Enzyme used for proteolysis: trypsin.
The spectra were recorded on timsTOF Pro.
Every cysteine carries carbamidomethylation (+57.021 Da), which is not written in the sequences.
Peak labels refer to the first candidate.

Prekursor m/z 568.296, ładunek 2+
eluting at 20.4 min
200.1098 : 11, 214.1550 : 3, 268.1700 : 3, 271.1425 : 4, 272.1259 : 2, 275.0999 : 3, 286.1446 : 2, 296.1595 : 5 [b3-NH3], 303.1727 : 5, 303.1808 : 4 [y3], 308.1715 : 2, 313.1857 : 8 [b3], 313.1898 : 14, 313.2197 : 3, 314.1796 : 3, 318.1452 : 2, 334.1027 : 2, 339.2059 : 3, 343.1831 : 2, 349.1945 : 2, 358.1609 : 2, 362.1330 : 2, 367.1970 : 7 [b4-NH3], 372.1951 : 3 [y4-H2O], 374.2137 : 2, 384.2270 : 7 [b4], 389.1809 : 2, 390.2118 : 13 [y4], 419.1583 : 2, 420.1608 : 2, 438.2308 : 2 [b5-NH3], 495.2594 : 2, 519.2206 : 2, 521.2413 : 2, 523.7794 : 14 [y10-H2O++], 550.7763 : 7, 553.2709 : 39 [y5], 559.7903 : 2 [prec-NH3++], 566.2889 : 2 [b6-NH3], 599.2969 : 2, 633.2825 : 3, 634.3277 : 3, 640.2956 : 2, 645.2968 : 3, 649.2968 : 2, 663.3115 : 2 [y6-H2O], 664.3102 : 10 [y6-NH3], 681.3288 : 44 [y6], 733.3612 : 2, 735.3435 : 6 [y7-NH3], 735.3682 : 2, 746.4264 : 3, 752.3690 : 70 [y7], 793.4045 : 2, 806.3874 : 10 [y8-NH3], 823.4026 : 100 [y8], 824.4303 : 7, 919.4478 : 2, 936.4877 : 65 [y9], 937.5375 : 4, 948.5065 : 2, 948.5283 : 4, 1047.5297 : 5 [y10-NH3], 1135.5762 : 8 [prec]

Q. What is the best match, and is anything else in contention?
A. AQIAAQYSGAR, probability 0.99

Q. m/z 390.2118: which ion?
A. The peak at m/z 390.2118 is the ion y4, which here means the last 4 residues (SGAR), charge 1+.

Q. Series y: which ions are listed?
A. y3, y4, y5, y6, y7, y8 and y9.

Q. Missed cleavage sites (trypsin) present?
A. The peptide contains none.

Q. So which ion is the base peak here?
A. The signal at m/z 823.4026 corresponds to y8, namely the last 8 residues (AAQYSGAR), charge 1+.